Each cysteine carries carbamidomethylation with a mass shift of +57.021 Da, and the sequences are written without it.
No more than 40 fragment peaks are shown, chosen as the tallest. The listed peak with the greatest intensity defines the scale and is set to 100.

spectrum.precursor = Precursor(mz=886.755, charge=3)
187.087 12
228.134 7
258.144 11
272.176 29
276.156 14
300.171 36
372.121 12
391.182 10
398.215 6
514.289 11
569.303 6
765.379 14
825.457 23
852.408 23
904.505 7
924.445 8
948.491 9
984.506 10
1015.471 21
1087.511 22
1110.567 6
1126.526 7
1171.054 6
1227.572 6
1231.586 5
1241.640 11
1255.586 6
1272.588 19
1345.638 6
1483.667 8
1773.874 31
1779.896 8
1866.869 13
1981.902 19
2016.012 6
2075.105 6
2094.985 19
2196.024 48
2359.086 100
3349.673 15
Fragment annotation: 276.156 -> y2 +EK; 391.182 -> y3 +D; 765.379 -> y7; 852.408 -> y8 +S; 1015.471 -> y9 +Y; 1272.588 -> y11 +WA; 1866.869 -> y16; 1981.902 -> y17 +D; 2094.985 -> y18 +L; 2196.024 -> y19 +T; 2359.086 -> y20 +Y; 300.171 -> b2 +LW; 948.491 -> b7; 258.144 -> y2-H2O; 187.087 -> y3-H2O 2+; 272.176 -> a2
Candidate sequences:
#1 LWYTLDRPPEDWAYSGGFIDEK | confident
Modified residues: none
Chemical formula: C125H172N28O37
Calculated mass: 2657.2438 Da
Intensity explained: 62%
Backbone bonds with an ion: 12 of 21
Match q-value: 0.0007
Protein match: NADH-cytochrome b5 reductase (NEMVEDRAFT_v1g167869, A7S8X8)
Position in protein: 236-257
Observed mass: 2657.243 Da

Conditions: Species: Nematostella vectensis. Digestion protease: trypsin. Note that the instrument was Q Exactive. Note that fragments of known charge are reported as if singly charged.